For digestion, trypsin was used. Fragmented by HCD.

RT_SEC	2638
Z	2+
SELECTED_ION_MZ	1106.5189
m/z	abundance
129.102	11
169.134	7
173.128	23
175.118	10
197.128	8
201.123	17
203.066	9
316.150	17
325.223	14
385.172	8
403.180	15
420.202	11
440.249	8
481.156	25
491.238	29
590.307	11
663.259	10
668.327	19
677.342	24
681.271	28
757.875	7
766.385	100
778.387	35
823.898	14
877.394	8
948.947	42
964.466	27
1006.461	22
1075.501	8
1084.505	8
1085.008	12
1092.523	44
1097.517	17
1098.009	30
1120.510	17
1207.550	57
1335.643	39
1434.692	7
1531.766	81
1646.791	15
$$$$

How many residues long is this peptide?
The peptide has 19 residues.

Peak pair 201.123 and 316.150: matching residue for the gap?
The distance between the peaks is 115.027, which fits the residue mass of aspartate (D), 115.027.

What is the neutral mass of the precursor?
Take the m/z, subtract 1.00728, multiply what remains by 2, and you get 2211.023 Da.

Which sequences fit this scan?
- TVDSYDPVKDQWTSVANMR (prob. 99%)

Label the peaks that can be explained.
175.12	y1
420.20	y3
491.24	y4
590.31	y5
677.34	y6
778.39	y7
964.47	y8
1092.52	y9
1207.55	y10
1335.64	y11
668.33	y11²⁺
1531.77	y13
766.39	y13²⁺
1646.79	y14
823.90	y14²⁺
948.95	y16²⁺
1006.46	y17²⁺
201.12	b2
316.15	b3
403.18	b4
681.27	b6
877.39	b8
1120.51	b10
1075.50	y9-NH3
757.88	y13-NH3²⁺
385.17	b4-H2O
663.26	b6-H2O
173.13	a2
1097.52	p-H2O²⁺
1098.01	p-NH3²⁺
169.13	int PV-CO
197.13	int PV
203.07	int DS
325.22	int PVK
440.25	int DPVK
481.16	int DSYD